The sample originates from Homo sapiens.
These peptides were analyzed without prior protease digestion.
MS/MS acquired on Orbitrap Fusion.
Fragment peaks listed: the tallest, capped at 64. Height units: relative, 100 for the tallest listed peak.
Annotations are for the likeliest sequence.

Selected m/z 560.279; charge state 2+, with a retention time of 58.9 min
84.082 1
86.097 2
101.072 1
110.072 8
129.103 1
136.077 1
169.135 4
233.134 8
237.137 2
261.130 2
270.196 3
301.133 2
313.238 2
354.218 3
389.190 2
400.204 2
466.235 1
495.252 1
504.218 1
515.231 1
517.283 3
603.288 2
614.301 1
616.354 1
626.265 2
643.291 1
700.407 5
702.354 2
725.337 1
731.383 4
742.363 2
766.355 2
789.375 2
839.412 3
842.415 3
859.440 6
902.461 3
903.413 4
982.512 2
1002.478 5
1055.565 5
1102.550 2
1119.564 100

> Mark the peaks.
86.097 Imm-L/I
101.072 Imm-Q
110.072 Imm-H
136.077 Imm-Y
233.134 a2
261.130 b2
354.218 y3
389.190 b3
400.204 int(VYH)
504.218 b4
515.231 int(DVYH)
517.283 y4
603.288 b5
616.354 y5
702.354 b6-CH4SO
731.383 y6
766.355 b6
839.412 b7-CH4SO
842.415 y7-NH3
859.440 y7
903.413 b7
1002.478 b8
1119.564 p

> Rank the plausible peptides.
M(+15.99)LQDVYHVV [very strong, 99%]